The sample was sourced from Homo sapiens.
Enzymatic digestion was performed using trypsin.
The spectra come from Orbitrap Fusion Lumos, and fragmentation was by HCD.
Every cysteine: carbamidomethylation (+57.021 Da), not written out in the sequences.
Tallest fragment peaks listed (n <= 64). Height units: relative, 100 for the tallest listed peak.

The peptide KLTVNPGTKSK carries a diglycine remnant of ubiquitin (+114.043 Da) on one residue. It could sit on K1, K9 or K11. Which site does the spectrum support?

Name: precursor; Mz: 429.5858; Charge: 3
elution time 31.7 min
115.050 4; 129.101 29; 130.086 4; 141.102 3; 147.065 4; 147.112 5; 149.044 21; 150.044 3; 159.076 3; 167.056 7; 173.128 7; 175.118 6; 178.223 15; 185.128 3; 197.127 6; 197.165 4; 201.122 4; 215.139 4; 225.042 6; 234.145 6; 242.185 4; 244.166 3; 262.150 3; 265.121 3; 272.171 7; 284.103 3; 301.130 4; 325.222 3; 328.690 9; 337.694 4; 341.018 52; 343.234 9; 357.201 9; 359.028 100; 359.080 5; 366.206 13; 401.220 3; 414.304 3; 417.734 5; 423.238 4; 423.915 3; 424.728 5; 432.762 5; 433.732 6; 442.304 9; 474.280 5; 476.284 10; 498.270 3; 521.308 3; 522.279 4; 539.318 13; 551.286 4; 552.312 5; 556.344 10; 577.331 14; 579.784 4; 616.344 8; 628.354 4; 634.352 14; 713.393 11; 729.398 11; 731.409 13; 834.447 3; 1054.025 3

Agreement with y1 at 147.112 and y2 at 234.145 is found for K9 but not for K11. What is seen for y3 at 476.284, y4 at 577.331 and y5 at 634.352 fits K9 and does not fit K1. The modification is placed on K9, which gives KLTVNPGTK[+114.0429]SK.

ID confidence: 99%
Annotated peaks:
- y1-H2O, 129.101
- y1-NH3, 130.086
- y1, 147.112
- y2, 234.145
- b2, 242.185
- b3-H2O, 325.222
- b3, 343.234
- y6-H2O²⁺, 357.201
- y6²⁺, 366.206
- a4, 414.304
- precursor-NH3³⁺, 423.915
- b4, 442.304
- y3, 476.284
- int PGTK[+114.0429], 498.270
- b5-NH3, 539.318
- b5, 556.344
- y4, 577.331
- y5-H2O, 616.344
- y5, 634.352
- y6-H2O, 713.393
- y6, 731.409